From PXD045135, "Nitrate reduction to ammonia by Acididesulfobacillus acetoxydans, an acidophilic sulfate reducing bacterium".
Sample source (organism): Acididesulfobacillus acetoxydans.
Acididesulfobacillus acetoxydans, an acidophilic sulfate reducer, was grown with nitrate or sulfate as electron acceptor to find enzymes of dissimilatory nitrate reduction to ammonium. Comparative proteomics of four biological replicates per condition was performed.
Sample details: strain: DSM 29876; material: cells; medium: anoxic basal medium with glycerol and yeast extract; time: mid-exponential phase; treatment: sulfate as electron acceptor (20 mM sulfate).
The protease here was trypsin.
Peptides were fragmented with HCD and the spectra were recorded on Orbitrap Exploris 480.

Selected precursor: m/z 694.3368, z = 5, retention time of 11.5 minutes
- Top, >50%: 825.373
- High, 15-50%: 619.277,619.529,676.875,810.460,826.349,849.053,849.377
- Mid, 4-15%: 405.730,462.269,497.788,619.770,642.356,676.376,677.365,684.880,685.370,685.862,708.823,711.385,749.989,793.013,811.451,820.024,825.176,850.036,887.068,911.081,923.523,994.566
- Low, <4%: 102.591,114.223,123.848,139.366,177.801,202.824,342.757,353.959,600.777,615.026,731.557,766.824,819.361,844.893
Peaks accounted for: y13 2+ = 708.823, y21 3+ = 749.989, y22 3+ +E = 793.013, y23 3+ +P = 825.373, y24 3+ +A = 849.053, b6 = 642.356, b8 +PA = 810.460, b8 2+ = 405.730, b9 +L = 923.523, b9 2+ = 462.269, b10 +A = 994.566, b10 2+ = 497.788
Leading candidate: VLRESGPALAPEERSGEASDSEGRNEEASNPAR
Estimated probability: 60%